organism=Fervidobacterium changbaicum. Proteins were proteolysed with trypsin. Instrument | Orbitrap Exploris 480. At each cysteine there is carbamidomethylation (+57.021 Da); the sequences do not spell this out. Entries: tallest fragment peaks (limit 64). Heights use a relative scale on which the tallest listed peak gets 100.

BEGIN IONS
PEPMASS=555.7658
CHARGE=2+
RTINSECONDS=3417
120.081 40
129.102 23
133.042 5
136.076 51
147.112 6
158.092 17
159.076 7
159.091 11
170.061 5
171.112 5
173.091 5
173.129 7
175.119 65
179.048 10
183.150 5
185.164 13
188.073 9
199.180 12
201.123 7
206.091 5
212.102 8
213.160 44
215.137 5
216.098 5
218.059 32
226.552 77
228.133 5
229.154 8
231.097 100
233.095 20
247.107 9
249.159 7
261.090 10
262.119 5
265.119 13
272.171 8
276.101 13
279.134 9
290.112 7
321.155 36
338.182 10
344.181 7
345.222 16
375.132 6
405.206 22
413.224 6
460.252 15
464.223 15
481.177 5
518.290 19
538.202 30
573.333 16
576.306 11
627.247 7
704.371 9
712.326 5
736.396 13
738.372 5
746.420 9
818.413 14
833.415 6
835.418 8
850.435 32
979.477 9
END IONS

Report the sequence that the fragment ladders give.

The precursor ion (m/z 555.7658, charge 2+) has a neutral mass of 1109.517 Da.

With water plus a proton (19.018) as the starting point, the y ladder from the C-terminus reads:
y1 175.119: +156.101 = R
y3 345.222: +170.103 = possibly A + V, or G + L/I (order not shown)
y4 460.252: +115.030 = D
y5 573.333: +113.081 = L/I
y6 736.396: +163.063 = Y
y7 850.435: +114.039 = N
y8 979.477: +129.042 = E
Last y ion to MH+: 131.05 = M

The b-ion series, read from the N-terminus, with a start of 1.007 (one proton):
b2 261.090: +260.083 = possibly E + M (order not shown)
b3 375.132: +114.042 = N
b4 538.202: +163.070 = Y

Together the steps give MENYLD<170.103>R, with each open stretch written as its mass. L stands for leucine or isoleucine, which have the same mass.

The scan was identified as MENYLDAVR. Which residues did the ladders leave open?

AV accounts for the 170.103 gap (calc. 170.106).
The peptide's calculated mass is 1109.518 Da.

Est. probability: 99%
What each peak is: 136.076 (imm. Y) | 158.092 (y1-17) | 175.119 (y1) | 233.095 (a2) | 261.090 (b2) | 345.222 (y3) | 375.132 (b3) | 460.252 (y4) | 538.202 (b4) | 573.333 (y5) | 736.396 (y6) | 833.415 (y7-17) | 850.435 (y7) | 979.477 (y8)